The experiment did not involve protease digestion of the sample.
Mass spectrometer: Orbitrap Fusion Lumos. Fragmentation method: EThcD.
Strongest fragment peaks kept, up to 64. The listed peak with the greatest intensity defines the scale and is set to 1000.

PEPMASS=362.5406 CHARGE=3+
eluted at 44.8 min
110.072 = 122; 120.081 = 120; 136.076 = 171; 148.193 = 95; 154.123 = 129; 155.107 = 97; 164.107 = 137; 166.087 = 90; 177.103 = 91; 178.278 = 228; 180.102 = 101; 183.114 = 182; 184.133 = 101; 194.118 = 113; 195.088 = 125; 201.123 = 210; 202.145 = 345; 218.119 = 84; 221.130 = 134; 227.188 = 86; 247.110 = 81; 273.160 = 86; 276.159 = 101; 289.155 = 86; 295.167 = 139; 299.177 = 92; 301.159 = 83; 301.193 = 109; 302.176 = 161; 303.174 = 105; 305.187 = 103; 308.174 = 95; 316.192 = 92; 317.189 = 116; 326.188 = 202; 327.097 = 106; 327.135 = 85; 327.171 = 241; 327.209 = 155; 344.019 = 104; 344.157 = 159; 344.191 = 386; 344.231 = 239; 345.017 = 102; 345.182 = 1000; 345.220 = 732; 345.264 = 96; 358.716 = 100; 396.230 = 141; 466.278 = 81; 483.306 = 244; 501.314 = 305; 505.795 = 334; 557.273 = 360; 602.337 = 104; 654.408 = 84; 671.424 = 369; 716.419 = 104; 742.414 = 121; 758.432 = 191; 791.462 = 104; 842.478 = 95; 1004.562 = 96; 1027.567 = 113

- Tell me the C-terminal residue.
  Y, that is, tyrosine.

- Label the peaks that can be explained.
  y2 +LY at 295.17 | y5 +IGH at 602.34 | y6 +R at 758.43 | z6 at 742.41 | b7 at 791.46 | b7 2+ at 396.23 | c4 at 501.31 | c6 +IG at 671.42 | b4-H2O at 466.28 | a2 at 201.12 | immonium H at 110.07 | immonium Y at 136.08

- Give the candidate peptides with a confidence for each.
  EVVRIGHLY [high]